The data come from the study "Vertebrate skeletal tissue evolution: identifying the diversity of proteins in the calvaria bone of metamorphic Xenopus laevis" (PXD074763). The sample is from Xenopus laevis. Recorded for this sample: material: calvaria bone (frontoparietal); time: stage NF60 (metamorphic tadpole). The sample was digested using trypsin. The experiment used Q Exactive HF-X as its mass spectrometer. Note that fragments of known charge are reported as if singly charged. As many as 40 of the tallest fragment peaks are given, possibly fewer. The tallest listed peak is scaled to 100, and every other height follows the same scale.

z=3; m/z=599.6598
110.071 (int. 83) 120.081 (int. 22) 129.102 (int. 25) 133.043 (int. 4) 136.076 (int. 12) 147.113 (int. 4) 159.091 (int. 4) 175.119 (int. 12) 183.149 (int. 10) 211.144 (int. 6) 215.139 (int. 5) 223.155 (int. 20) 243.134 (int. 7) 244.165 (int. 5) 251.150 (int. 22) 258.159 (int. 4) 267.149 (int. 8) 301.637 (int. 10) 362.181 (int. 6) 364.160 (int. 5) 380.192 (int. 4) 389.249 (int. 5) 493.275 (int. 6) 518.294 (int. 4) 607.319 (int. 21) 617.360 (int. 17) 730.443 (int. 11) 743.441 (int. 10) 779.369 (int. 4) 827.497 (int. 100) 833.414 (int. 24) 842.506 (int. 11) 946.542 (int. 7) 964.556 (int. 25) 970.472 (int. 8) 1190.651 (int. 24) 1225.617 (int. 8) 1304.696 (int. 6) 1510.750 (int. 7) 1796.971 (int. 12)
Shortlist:
1) HLEINPEHPIVETLR (confidence 99%)
Bonds covered: 11 of 14
Observed mass: 1795.958 Da
Peaks accounted for:
imm(H)	110.071
y1	175.119
int(PI-CO)	183.149
int(PI)	211.144
int(TL)	215.139
a2	223.155
int(LE)	243.134
b2	251.150
b3-H2O	362.181
int(PEH)	364.160
b3	380.192
y3	389.249
b4	493.275
y4	518.294
b5	607.319
y5	617.360
y6	730.443
y7	827.497
b7	833.414
y8-H2O	946.542
y8	964.556
b8	970.472
y10	1190.651
y11	1304.696
precursor	1796.971